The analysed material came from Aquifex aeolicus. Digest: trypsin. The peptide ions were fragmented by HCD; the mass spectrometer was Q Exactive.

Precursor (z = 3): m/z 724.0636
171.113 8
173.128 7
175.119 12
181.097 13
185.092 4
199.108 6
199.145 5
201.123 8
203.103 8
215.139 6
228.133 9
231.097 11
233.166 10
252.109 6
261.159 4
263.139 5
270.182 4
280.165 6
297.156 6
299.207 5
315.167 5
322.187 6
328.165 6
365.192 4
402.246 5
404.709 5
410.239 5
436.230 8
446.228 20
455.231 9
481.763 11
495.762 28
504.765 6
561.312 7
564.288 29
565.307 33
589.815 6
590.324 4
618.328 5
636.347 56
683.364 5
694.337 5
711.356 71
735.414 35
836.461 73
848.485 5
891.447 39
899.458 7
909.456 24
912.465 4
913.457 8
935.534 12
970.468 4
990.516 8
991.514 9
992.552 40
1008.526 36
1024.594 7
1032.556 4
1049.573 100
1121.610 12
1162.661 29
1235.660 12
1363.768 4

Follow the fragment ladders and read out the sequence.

Neutral precursor mass: 2169.169 Da, from m/z 724.0636 at charge 3+.

Start at 19.018 (water plus a proton) and follow the y series from the C-terminus:
y1 175.119: +156.101 = R
y3 402.246: +227.127 = maybe A + R, or L/I + N, or Q + V; order not shown
y4 565.307: +163.061 = Y
y5 636.347: +71.040 = A
y6 735.414: +99.067 = V
y7 836.461: +101.047 = T
y8 935.534: +99.073 = V
y9 992.552: +57.018 = G
y10 1049.573: +57.021 = G
y11 1162.661: +113.088 = L/I
Final y -> MH+: 1007.52 = residues not identified by this step

For the b series, read from the N-terminus and start from a proton (1.007):
b2 252.109: +251.102 = maybe H + N; order not shown
b3 365.192: +113.083 = L/I
b4 436.230: +71.038 = A
b5 564.288: +128.058 = Q
b6 711.356: +147.068 = F
b8 909.456: +198.100 = maybe P + T; order not shown
b9 1008.526: +99.070 = V
b10 1121.610: +113.084 = L/I
b 1235.660: +114.050 = tentatively N, or G + G

These steps get as far as [251.102 Da]LAQF[198.100 Da]VLGGVTVAY[227.127 Da]R, leaving the gaps open. L stands for leucine or isoleucine, which have the same mass.

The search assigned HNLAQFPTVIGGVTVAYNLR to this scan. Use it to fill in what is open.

251.102 Da is HN, whose residues add up to 251.102.
198.100 Da is PT, whose residues add up to 198.100.
227.127 Da is NL, whose residues add up to 227.127.
Peptide mass: 2169.169 Da (calculated).

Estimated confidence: 99%
Fragment matches: {"int IG": 171.11, "int TV-CO": 173.13, "y1": 175.12, "int PT-H2O": 181.10, "int PT": 199.11, "int TV": 201.12, "int NL": 228.13, "b2": 252.11, "int VIG": 270.18, "int GGVT": 315.17, "b3": 365.19, "y3": 402.25, "b7++": 404.71, "b4": 436.23, "b8-H2O++": 446.23, "b8++": 455.23, "b9-H2O++": 495.76, "b9++": 504.77, "b10++": 561.31, "b5": 564.29, "y4": 565.31, "b11++": 589.82, "b12++": 618.33, "y5": 636.35, "a6": 683.36, "b6-NH3": 694.34, "b6": 711.36, "y6": 735.41, "y7": 836.46, "b8-H2O": 891.45, "b8": 909.46, "y8": 935.53, "b9-H2O": 990.52, "b9-H2O 13C": 991.51, "y9": 992.55, "b9": 1008.53, "y10": 1049.57, "b10": 1121.61, "y11": 1162.66, "b12": 1235.66}